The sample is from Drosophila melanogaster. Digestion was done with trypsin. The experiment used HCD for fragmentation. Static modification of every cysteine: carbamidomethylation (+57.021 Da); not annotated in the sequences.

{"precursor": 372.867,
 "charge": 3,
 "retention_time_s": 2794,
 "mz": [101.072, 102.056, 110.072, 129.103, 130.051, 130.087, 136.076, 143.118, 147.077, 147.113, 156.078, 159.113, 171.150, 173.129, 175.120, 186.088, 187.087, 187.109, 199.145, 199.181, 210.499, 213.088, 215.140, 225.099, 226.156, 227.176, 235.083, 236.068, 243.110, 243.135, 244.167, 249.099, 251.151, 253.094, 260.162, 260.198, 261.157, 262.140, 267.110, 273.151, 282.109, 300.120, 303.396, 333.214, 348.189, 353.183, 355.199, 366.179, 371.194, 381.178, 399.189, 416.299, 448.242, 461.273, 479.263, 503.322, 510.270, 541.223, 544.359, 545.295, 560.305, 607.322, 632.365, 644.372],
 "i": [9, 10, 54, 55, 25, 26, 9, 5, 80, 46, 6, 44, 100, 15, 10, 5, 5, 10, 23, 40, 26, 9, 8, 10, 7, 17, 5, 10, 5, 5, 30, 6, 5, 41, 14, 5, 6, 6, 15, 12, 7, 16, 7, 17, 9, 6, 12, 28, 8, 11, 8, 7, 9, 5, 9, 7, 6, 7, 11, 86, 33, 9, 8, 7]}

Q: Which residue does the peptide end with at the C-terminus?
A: K, that is, lysine.

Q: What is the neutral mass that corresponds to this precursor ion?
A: Take the m/z, subtract 1.00728, multiply what remains by 3, and you get 1115.579 Da.

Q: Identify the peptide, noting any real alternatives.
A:
1. DHLLQHEPK (99%)

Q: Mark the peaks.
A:
mz,ion
129.103,y1-H2O
110.072,H immonium
147.113,y1
253.094,b2
244.167,y2
366.179,b3
130.087,y1-NH3
355.199,y3-H2O
225.099,a2
102.056,E immonium
187.109,y3++
479.263,b4
101.072,Q immonium
607.322,b5
226.156,y2-H2O
510.270,y4
235.083,b2-H2O

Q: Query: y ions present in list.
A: y1, y2, y3 and y4.

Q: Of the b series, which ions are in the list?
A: b2, b3, b4 and b5.